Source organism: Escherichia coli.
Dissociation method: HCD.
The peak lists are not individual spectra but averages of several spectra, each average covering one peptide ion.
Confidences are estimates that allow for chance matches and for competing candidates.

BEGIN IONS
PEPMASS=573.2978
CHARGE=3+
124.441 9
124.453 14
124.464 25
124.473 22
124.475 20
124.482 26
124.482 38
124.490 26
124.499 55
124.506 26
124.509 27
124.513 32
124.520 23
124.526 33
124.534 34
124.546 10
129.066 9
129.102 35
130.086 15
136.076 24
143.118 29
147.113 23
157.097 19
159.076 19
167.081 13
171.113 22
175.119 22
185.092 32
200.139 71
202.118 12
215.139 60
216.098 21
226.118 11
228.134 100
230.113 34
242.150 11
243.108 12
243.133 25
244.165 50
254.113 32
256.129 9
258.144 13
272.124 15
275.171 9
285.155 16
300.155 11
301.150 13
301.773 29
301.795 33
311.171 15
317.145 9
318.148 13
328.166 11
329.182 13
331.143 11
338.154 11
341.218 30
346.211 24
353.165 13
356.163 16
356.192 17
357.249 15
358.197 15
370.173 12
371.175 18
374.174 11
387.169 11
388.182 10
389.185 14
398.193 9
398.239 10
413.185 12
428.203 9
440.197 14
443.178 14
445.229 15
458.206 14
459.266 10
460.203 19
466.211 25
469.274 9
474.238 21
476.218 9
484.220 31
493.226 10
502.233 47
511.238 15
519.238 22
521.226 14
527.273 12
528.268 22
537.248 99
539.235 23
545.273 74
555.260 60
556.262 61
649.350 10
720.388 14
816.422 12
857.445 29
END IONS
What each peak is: y(1) +K at 147.113, y(2) +Q at 275.171, y(6) at 649.350, y(7) +A at 720.388, y(8) +H at 857.445, b(2) +IE at 243.133, b(3) +G at 300.155, y(1)-H2O at 129.102, y(1)-NH3 at 130.086, y(2)-NH3 at 258.144, a(2) at 215.139
Best hit: IEGLM[Oxidation]TTVHATTATQK (probable, 90%)
Elemental formula: C72H124N20O26S | Bonds covered: 7 of 15 | Protein: Glyceraldehyde-3-phosphate dehydrogenase A (gapA, P0A9B2) | Residues: 169-184 | Organism: Escherichia coli